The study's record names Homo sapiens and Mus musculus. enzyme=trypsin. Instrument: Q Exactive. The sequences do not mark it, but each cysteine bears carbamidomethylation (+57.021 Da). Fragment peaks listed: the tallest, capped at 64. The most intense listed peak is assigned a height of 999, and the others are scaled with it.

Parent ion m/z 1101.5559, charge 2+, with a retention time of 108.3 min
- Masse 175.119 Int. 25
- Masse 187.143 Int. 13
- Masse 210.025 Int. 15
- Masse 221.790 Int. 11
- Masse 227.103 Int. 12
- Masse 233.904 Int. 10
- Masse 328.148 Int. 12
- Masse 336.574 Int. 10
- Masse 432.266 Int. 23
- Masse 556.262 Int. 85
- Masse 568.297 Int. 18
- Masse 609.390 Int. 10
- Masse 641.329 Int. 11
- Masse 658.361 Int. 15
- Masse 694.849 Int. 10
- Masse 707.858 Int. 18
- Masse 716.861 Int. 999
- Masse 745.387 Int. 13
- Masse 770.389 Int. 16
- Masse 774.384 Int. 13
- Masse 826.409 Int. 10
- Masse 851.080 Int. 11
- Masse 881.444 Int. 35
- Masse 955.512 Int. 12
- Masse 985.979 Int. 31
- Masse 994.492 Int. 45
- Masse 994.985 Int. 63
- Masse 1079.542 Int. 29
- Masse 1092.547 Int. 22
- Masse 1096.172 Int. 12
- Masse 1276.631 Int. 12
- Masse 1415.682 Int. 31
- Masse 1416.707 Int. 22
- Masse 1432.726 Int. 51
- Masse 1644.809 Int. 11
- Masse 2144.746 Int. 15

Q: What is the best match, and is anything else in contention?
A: TLPETLDPAEYNISPETRR
ID confidence: 0.99

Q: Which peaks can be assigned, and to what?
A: {"y1": 175.119, "a2": 187.143, "internal PE": 227.103, "internal PET": 328.148, "y3": 432.266, "internal PETLD": 556.262, "y9^2": 568.297, "y5-17": 641.329, "y5": 658.361, "y12-18^2": 707.858, "y12^2": 716.861, "y6": 745.387, "b7": 770.389, "y13^2": 774.384, "y15^2": 881.444, "y8-17": 955.512, "y17-17^2": 985.979, "y17^2": 994.492, "y17^2 iso1": 994.985, "parent-18^2": 1092.547, "y12-17": 1415.682, "y12": 1432.726}

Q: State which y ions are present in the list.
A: y1, y3, y5, y6, y9, y12, y13, y15 and y17.

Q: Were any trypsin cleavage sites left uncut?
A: No cut occurred after R18, so the count is 1.

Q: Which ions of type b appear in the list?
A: b7.